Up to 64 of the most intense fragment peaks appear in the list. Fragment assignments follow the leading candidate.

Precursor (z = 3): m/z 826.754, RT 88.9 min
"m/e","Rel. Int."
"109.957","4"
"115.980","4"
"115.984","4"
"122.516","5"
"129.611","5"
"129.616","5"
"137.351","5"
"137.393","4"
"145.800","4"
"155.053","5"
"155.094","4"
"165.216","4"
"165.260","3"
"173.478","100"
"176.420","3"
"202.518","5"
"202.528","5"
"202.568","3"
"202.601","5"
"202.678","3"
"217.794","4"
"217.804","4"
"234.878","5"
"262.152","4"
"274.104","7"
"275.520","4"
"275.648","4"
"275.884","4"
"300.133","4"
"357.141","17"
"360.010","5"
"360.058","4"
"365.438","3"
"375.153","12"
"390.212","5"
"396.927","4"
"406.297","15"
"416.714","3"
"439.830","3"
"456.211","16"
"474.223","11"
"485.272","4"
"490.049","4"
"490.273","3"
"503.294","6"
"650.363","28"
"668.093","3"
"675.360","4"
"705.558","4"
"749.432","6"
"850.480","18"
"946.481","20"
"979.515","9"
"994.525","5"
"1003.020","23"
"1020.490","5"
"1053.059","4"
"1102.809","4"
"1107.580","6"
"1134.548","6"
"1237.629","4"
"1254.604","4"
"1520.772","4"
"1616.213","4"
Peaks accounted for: 262.152 is y2 | 390.212 is y3 | 503.294 is y4 | 650.363 is y5 | 749.432 is y6 | 850.480 is y7 | 979.515 is y8 | 1107.580 is y9 | 1520.772 is y13 | 946.481 is y17^2 | 1003.020 is y18^2 | 274.104 is b3 | 375.153 is b4 | 474.223 is b5 | 357.141 is b4-H2O | 456.211 is b5-H2O
Possible peptides:
  SDATVIGEGKGQVEQETVFLQSR, probability 99%
Molecular formula: C105H172N30O39
Theoretical neutral mass: 2477.2398 Da
Share of listed intensity explained: 38%
Protein: HD domain/sensory box protein (DVU_1020, Q72DA9)
Measured neutral mass: 2477.240 Da
Stretches of unproven order: S1-A3, G7-K10, G11-E14, S22-R23

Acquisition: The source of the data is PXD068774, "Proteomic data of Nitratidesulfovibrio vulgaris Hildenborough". The material is from Nitratidesulfovibrio vulgaris str. Hildenborough. Sample conditions: strain: Hildenborough DSM 644; material: whole cell pellet; treatment: no sulfamethoxazole; dose: 0 µM; medium: hydrogen, acetate, sulfate; time: day 31, late stationary phase; extract: tryptic digest of crude extract. The digest was prepared with trypsin. MS2 spectra: HCD, acquired on Orbitrap Fusion.